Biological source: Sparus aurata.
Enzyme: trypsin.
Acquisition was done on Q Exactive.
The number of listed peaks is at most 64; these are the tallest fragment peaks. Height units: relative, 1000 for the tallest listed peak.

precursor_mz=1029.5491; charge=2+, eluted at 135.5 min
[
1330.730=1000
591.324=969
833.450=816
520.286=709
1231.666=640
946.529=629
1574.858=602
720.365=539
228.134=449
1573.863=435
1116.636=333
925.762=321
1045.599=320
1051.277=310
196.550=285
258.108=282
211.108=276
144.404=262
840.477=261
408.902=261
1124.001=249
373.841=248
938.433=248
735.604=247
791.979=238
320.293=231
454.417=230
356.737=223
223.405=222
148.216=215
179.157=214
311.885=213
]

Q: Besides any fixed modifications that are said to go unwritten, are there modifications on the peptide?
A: Modifications to report: none.

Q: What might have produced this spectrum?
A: VQEQGSVVDAVILEAPFTR (confidence 0.99)

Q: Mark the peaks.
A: 1330.73 y12 | 591.32 y5 | 833.45 y7 | 520.29 y4 | 1231.67 y11 | 946.53 y8 | 1574.86 y15 iso1 | 720.37 y6 | 228.13 b2 | 1573.86 y15 | 1116.64 y10 | 1045.60 y9 | 258.11 int. QE | 211.11 b2-NH3

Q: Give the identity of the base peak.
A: m/z 1330.730 is y12: the last 12 residues (VDAVILEAPFTR), charge 1+.

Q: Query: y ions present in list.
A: y4, y5, y6, y7, y8, y9, y10, y11, y12 and y15.

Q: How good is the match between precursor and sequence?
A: The calculated m/z equals 1029.5469; accordingly, the error equals +2.1 ppm.

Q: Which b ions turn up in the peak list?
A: b2.